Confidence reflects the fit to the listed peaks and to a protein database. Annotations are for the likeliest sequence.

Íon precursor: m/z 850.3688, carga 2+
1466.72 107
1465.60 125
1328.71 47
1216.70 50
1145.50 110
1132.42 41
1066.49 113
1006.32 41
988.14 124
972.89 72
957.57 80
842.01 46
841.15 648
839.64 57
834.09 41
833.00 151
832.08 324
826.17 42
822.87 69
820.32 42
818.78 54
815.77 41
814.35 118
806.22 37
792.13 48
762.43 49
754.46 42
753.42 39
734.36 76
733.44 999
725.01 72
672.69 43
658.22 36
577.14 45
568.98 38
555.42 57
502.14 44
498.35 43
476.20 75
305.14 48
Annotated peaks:
733.44: y12++
841.15: parent-H2O++
1465.60: y12
1466.72: y12 M+1
762.43: y6
1132.42: b10-H2O
1006.32: y8
Peptide: SM(ox)PQAYDELVENC(cam)K
Conf.: weak

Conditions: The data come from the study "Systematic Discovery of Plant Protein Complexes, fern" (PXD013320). This sample is of Ceratopteris richardii origin. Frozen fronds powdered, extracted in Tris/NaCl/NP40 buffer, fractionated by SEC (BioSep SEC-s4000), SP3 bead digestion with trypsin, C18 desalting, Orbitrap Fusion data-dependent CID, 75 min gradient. The sample: run type: fraction series; material: frond extract; extract: native extract, size exclusion chromatography. Protein cleavage by trypsin. For these measurements the instrument was Orbitrap Fusion. Low-resolution MS/MS; allow 0.5 m/z on fragment masses.